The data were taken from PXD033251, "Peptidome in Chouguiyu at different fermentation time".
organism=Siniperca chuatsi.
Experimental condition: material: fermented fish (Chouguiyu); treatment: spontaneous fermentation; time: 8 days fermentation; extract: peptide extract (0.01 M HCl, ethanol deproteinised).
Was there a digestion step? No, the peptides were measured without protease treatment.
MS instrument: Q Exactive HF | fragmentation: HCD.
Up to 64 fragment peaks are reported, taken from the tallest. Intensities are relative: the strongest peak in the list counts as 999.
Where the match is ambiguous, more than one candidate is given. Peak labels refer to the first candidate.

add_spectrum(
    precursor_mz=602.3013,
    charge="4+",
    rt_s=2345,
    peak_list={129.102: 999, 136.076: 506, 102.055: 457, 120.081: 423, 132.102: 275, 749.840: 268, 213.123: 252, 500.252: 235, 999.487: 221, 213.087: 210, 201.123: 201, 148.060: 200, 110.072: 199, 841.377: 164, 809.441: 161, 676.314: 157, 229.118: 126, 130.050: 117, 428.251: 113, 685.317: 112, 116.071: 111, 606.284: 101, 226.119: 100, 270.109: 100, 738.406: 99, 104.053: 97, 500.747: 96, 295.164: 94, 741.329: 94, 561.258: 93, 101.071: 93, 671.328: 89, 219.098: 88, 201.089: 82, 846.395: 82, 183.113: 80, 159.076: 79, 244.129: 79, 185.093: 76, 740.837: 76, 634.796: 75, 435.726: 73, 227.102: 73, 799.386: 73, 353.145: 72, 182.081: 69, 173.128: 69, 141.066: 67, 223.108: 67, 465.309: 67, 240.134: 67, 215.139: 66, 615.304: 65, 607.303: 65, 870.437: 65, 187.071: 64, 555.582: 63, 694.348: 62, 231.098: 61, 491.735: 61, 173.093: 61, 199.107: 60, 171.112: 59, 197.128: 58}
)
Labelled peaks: 132.102 y1 +L | 295.164 y2 +Y | 738.406 y6 | 809.441 y7 +A | 870.437 b7 | 435.726 b7++ | 999.487 b8 +E | 500.252 b8++ | 606.284 b10++ +PD | 634.796 b11++ +G | 685.317 b12++ +T | 749.840 b13++ +E | 799.386 b14++ +V | 240.134 b2-NH3 | 120.081 b2-H2O++ | 491.735 b8-NH3++ | 676.314 b12-H2O++ | 740.837 b13-H2O++ | 741.329 b13-NH3++ | 270.109 int. PDG | 428.251 int. ADKI | 101.071 immonium Q | 102.055 immonium E | 136.076 immonium Y
Suggested sequence: KQREEQAEPDGTEVADKISYL (firm)
Mods: none; Molecular formula: C102H164N28O39; Matched intensity: 45%; Measured neutral mass: 2405.176 Da; Stretches of unproven order: K1-A7, P9-D10, D16-S19